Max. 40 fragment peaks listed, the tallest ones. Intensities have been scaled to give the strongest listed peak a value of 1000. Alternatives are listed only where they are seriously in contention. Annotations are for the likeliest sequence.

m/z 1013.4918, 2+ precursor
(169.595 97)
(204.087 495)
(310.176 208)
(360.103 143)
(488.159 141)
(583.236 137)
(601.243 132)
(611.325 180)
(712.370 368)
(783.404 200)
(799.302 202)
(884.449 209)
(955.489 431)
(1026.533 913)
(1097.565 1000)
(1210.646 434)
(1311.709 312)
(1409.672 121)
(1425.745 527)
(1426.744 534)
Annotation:
- 1097.57: y(11)
- 1026.53: y(10)
- 1426.74: y(14) 13C
- 1425.75: y(14)
- 1210.65: y(12)
- 955.49: y(9)
- 712.37: y(6)
- 1311.71: y(13)
- 884.45: y(8)
- 310.18: y(2)
- 799.30: b(8)-NH3
- 783.40: y(7)
- 611.33: y(5)
- 360.10: int DDE
- 488.16: b(5)
- 583.24: b(6)-H2O
- 601.24: b(6)
Top candidate: GADDELNTLAAATATGMLYK
Confidence: almost certain, 99%
Modifications: none
Theoretical neutral mass: 2024.9725 Da
Mass error: -1.7 ppm
Share of listed intensity explained: 89%
Bonds covered: 12 of 19
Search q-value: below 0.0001
Precursor neutral mass: 2024.969 Da
Order taken from the database: G1-E5, G16-L18, Y19-K20

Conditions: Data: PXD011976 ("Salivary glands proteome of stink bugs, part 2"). Organism of origin: Nezara viridula. Sample details: material: salivary glands; sex and stage: mature female; extract: soluble protein extract, trypsin digest. For digestion, trypsin was used. Tandem mass spectra were obtained on Q Exactive Plus.